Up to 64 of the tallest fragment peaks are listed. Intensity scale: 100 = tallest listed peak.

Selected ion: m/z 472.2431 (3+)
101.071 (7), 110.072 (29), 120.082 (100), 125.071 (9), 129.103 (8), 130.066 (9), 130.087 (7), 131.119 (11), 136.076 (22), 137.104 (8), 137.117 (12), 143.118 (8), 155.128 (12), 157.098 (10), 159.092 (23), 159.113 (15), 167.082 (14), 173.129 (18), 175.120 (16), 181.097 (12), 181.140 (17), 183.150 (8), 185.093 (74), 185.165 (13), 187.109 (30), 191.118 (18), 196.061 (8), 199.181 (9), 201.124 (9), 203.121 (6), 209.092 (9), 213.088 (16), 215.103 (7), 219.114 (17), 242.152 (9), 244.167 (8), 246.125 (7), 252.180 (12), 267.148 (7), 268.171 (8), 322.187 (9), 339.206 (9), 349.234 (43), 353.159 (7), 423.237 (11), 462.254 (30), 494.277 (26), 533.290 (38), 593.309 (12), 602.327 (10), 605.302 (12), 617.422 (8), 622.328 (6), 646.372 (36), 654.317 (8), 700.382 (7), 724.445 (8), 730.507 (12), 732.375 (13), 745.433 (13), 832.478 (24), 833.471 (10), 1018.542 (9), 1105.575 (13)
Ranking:
- DPPSWSVLAGHSR(+6) (0.99)
Modified residues: a heavy SILAC label on R13; Molecular formula: C56[13C]6H93N19O19; Monoisotopic mass: 1413.7096 Da; Backbone bonds with an ion: 11 of 12; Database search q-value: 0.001; Species: Homo sapiens; Observed mass: 1413.707 Da; Order not shown by the fragments: D1-P2
Fragment annotation: 110.072 = imm(H); 159.092 = imm(W); 181.140 = y1; 185.093 = a2; 203.121 = y3 2+; 213.088 = b2; 242.152 = internal LAG; 267.148 = y5 2+; 268.171 = y2; 353.159 = internal AGHS; 462.254 = y4; 533.290 = y5; 593.309 = y11-NH3 2+; 646.372 = y6; 745.433 = y7; 832.478 = y8; 1018.542 = y9; 1105.575 = y10

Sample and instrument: Species: Homo sapiens. Conditions of this sample: strain: SNU-16; material: cells; health: stomach cancer; fraction: fraction 6. Protein cleavage by trypsin. Spectra from Q Exactive, fragmentation method HCD.